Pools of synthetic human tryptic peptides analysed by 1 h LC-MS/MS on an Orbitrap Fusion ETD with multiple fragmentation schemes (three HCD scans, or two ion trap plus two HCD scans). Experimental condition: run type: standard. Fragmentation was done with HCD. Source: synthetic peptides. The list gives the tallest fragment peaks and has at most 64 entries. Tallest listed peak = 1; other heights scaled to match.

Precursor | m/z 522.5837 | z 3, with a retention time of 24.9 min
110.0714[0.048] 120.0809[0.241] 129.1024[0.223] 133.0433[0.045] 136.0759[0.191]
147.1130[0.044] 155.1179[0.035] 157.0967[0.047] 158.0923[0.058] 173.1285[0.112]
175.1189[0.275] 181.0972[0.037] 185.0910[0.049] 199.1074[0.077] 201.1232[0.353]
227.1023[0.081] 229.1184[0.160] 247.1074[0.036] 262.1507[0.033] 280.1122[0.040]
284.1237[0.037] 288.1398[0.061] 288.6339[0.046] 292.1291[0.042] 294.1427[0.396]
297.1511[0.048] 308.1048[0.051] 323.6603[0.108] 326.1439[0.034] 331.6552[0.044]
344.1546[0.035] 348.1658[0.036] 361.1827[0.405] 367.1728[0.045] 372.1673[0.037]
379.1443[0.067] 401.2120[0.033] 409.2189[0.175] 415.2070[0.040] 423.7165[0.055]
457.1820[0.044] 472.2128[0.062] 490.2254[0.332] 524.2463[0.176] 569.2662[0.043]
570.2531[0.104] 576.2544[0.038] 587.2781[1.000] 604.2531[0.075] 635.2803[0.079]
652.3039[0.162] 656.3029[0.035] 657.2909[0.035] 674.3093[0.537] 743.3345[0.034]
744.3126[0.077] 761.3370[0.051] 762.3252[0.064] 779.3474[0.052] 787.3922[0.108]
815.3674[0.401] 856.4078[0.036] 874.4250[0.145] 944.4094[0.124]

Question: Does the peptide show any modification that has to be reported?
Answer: Yes. What should be reported: carbamidomethylation on C4.

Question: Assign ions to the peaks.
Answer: 175.1189 (y_1), 361.1827 (y_3), 181.0972 (y_3^2), 490.2254 (y_4), 587.2781 (y_5), 294.1427 (y_5^2), 674.3093 (y_6), 787.3922 (y_7), 874.4250 (y_8), 779.3474 (b_7), 344.1546 (y_3-17), 472.2128 (y_4-18), 569.2662 (y_5-18), 570.2531 (y_5-17), 656.3029 (y_6-18), 856.4078 (y_8-18), 457.1820 (b_4-17), 604.2531 (b_5-17), 761.3370 (b_7-18), 762.3252 (b_7-17), 158.0923 (a_2), 157.0967 (int(SP-28)), 173.1285 (int(SL-28)), 185.0910 (int(SP)), 199.1074 (int(PE-28)), 201.1232 (int(SL)), 227.1023 (int(PE)), 280.1122 (int(C(+57.02)F-28)), 284.1237 (int(PEG)), 308.1048 (int(C(+57.02)F)), 379.1443 (int(C(+57.02)FA)), 120.0809 (imm F), 133.0433 (imm C(cam))

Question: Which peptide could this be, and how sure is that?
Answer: QGKC(+57.02)FASLSPEGER (99%)

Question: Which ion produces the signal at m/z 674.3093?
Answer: The signal at m/z 674.3093 is annotated y_6: the last 6 residues (SPEGER), charge 1+.

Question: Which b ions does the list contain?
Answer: b7.

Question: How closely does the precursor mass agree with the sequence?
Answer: Calculation gives m/z 522.5841, hence an error of -0.7 ppm.

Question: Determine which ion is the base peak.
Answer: m/z 587.2781 represents y_5, namely the last 5 residues (PEGER), charge 1+.